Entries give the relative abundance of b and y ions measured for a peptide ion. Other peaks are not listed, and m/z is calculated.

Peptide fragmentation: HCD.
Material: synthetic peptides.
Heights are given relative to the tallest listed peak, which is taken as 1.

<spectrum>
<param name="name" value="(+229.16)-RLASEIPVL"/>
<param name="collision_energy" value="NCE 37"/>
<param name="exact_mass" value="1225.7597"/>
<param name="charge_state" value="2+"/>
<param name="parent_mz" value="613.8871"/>
<m_z>132.102 231.170 328.223 386.271 393.737 450.279 498.806 548.340 570.393 657.424 786.467 899.551 1095.672</m_z>
<int>0.040 0.120 0.370 0.040 1.000 0.500 0.820 0.150 0.010 0.020 0.500 0.250 0.010</int>
<ann>"y1" "y2" "y3" "b1" "b5^2+" "b6^2+" "b7^2+" "b8^2+" "b3" "b4" "b5" "b6" "b8"</ann>
</spectrum>

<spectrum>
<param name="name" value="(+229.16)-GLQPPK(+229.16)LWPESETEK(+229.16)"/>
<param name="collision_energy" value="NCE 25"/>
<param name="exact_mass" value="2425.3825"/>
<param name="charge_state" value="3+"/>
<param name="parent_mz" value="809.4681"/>
<m_z>376.276 400.276 524.772 528.334 540.352 596.895 606.366 689.934 802.982 822.441 911.019 950.035 1014.064 1026.064 1048.536 1234.615</m_z>
<int>0.177 0.118 0.059 0.353 0.118 0.294 0.059 1.000 0.118 0.118 0.059 0.529 0.118 0.118 0.588 0.118</int>
<ann>"y1" "b2" "y7^2+" "b3" "b6^2+" "b7^2+" "y3" "b8^2+" "b10^2+" "y5" "b12^2+" "y12^2+" "y13^2+" "b14^2+" "y7" "y8"</ann>
</spectrum>

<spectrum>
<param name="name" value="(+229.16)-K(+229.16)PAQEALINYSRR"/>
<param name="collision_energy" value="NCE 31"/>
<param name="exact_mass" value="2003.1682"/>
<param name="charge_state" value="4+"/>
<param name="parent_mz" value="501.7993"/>
<m_z>166.114 175.119 209.630 291.161 294.218 331.220 342.744 348.183 378.263 404.725 418.252 442.292 461.267 473.256 496.785 506.813 542.332 561.307 581.315 587.428 598.874 610.693 625.336 655.416 660.855 695.358 709.381 712.437 793.969 808.442 837.485</m_z>
<int>0.010 0.320 0.020 0.080 1.000 0.020 0.020 0.110 0.120 0.100 0.080 0.190 0.040 0.120 0.190 0.470 0.860 0.060 0.080 0.090 0.750 0.270 0.100 0.130 0.070 0.150 0.820 0.090 0.010 0.040 0.030</int>
<ann>"y2^2+" "y1" "y3^2+" "y4^2+" "b1^2+" "y2" "b2^2+" "y5^2+" "b3^2+" "y6^2+" "y3" "b4^2+" "y7^2+" "y12^3+" "y8^2+" "b5^2+" "b6^2+" "y9^2+" "y4" "b1" "b7^2+" "b12^3+" "y10^2+" "b8^2+" "y11^2+" "y5" "y12^2+" "b9^2+" "b10^2+" "y6" "b11^2+"</ann>
</spectrum>

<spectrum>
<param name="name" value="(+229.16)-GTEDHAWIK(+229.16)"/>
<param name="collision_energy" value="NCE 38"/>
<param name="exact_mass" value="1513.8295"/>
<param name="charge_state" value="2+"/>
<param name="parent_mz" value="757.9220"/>
<m_z>287.192 376.276 385.188 388.239 420.706 489.360 513.746 517.282 632.309 675.439 746.476 769.368 840.405 883.535 1026.484 1127.605 1139.568</m_z>
<int>0.080 1.000 0.100 0.060 0.120 0.370 0.030 0.130 0.860 0.360 0.220 0.320 0.360 0.320 0.180 0.030 0.140</int>
<ann>"b1" "y1" "b5^2+" "b2" "b6^2+" "y2" "b7^2+" "b3" "b4" "y3" "y4" "b5" "b6" "y5" "b7" "y7" "b8"</ann>
</spectrum>

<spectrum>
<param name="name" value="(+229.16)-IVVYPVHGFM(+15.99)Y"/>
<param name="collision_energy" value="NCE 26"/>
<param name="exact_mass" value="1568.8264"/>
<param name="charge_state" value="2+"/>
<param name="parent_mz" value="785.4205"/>
<m_z>329.117 343.254 442.323 476.185 519.321 533.206 541.391 547.832 621.366 670.265 694.884 704.454 769.334 801.507 866.387 900.576 1029.450 1037.635 1094.656 1128.518 1227.587 1241.724</m_z>
<int>0.150 0.170 0.130 0.060 0.340 0.090 0.230 0.670 0.670 0.450 1.000 0.490 0.010 0.080 0.180 0.810 0.070 0.340 0.080 0.060 0.110 0.040</int>
<ann>"y2" "b1" "b2" "y3" "b7^2+" "y4" "b3" "b8^2+" "b9^2+" "y5" "b10^2+" "b4" "y6" "b5" "y7" "b6" "y8" "b7" "b8" "y9" "y10" "b9"</ann>
</spectrum>

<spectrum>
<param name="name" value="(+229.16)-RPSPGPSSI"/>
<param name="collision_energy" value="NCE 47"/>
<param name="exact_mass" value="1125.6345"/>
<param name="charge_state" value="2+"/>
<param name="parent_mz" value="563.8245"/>
<m_z>132.102 219.134 306.166 334.208 362.719 386.271 403.219 411.245 454.761 460.240 483.324 498.277 557.293 570.356 644.325 667.409 724.430 741.378</m_z>
<int>0.760 0.680 0.100 0.180 1.000 0.850 0.390 0.590 0.420 0.210 0.070 0.220 0.850 0.160 0.080 0.140 0.920 0.090</int>
<ann>"y1" "y2" "y3" "b4^2+" "b5^2+" "b1" "y4" "b6^2+" "b7^2+" "y5" "b2" "b8^2+" "y6" "b3" "y7" "b4" "b5" "y8"</ann>
</spectrum>

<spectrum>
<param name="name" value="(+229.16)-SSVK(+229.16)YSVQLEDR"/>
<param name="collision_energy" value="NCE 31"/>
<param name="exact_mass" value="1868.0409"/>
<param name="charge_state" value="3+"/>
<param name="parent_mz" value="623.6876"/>
<m_z>175.119 290.146 317.202 430.784 512.316 555.832 605.366 669.395 683.880 725.937 790.458 847.972</m_z>
<int>1.000 0.765 0.059 0.177 0.177 0.235 0.294 0.471 0.059 0.235 0.706 0.824</int>
<ann>"y1" "y2" "b1" "b4^2+" "b5^2+" "b6^2+" "b7^2+" "b8^2+" "y9^2+" "b9^2+" "b10^2+" "b11^2+"</ann>
</spectrum>

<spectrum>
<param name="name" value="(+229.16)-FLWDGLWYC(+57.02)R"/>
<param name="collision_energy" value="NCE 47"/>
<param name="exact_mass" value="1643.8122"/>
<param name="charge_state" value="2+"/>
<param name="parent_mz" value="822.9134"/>
<m_z>175.119 335.150 377.239 490.323 498.213 676.402 684.292 791.429 797.376 848.450 854.398 961.534 969.425 1155.504</m_z>
<int>0.510 0.160 1.000 0.510 0.100 0.090 0.070 0.370 0.030 0.450 0.460 0.070 0.020 0.020</int>
<ann>"y1" "y2" "b1" "b2" "y3" "b3" "y4" "b4" "y5" "b5" "y6" "b6" "y7" "y8"</ann>
</spectrum>

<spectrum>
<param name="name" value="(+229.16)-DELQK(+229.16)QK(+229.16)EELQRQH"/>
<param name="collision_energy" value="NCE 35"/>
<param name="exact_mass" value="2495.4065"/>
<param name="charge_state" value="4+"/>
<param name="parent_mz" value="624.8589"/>
<m_z>156.077 345.197 474.240 519.990 536.824 563.005 587.324 600.853 606.019 643.714 675.065 681.379 686.400 718.079 738.433 781.120</m_z>
<int>0.631 0.211 0.158 0.053 0.053 0.105 0.105 0.105 0.263 0.105 0.053 0.105 0.211 0.105 0.053 1.000</int>
<ann>"y1" "b1" "b2" "b7^3+" "b5^2+" "b8^3+" "b3" "b6^2+" "b9^3+" "b10^3+" "y12^3+" "y5" "b11^3+" "y13^3+" "b12^3+" "b13^3+"</ann>
</spectrum>

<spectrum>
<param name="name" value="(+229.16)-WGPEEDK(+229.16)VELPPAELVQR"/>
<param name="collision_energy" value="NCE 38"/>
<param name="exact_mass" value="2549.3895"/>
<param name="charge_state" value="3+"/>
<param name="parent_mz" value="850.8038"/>
<m_z>175.119 416.250 455.261 473.271 515.330 650.851 700.385 764.906 804.488 812.462 821.448 869.974 909.515 943.436 1018.541 1022.599 1039.570 1068.081 1151.642 1188.646 1250.710</m_z>
<int>0.400 0.300 0.200 0.133 0.233 0.267 0.233 0.833 0.633 0.233 0.500 0.133 1.000 0.400 0.167 0.267 0.167 0.267 0.167 0.167 0.100</int>
<ann>"y1" "b1" "y8^2+" "b2" "y4" "b7^2+" "b8^2+" "b9^2+" "y12^2+" "y7" "b10^2+" "b11^2+" "y8" "b6" "b14^2+" "y9" "y16^2+" "y17^2+" "y10" "b17^2+" "y11"</ann>
</spectrum>

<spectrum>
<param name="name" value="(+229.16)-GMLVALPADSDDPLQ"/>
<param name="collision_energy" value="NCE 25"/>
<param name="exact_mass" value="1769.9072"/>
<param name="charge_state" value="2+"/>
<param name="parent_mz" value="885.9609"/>
<m_z>147.076 357.213 472.240 531.316 630.385 701.422 814.506 957.416 982.596 1097.623 1299.682 1414.708</m_z>
<int>0.110 0.330 0.040 0.050 0.140 0.250 1.000 0.270 0.090 0.070 0.040 0.440</int>
<ann>"y1" "y3" "y4" "b3" "b4" "b5" "b6" "y9" "b8" "b9" "b11" "b12"</ann>
</spectrum>

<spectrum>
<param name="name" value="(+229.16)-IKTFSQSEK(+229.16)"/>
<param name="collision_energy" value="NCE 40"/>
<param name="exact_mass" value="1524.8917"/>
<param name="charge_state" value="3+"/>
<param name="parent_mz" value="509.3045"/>
<m_z>236.178 286.702 376.276 471.349 505.318 572.397 592.350 719.465 720.409 806.497 807.441 954.509</m_z>
<int>0.010 0.020 1.000 0.560 0.440 0.480 0.930 0.080 0.170 0.050 0.330 0.020</int>
<ann>"b2^2+" "b3^2+" "y1" "b2" "y2" "b3" "y3" "b4" "y4" "b5" "y5" "y6"</ann>
</spectrum>

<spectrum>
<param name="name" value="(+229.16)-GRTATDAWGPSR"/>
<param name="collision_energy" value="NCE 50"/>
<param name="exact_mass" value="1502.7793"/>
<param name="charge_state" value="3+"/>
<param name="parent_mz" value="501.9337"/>
<m_z>175.119 180.106 222.150 262.151 272.674 287.192 308.192 358.716 359.204 416.225 443.293 451.748 544.788 573.299 602.305 673.342 716.425 788.369 831.452 889.416 902.489 960.453 1061.501</m_z>
<int>0.477 0.023 0.105 0.070 0.035 0.105 0.012 0.035 0.116 1.000 0.023 0.047 0.012 0.012 0.128 0.233 0.023 0.047 0.221 0.023 0.035 0.035 0.012</int>
<ann>"y1" "y3^2+" "b2^2+" "y2" "b3^2+" "b1" "b4^2+" "b5^2+" "y3" "y4" "b2" "b7^2+" "b8^2+" "b9^2+" "y5" "y6" "b5" "y7" "b6" "y8" "b7" "y9" "y10"</ann>
</spectrum>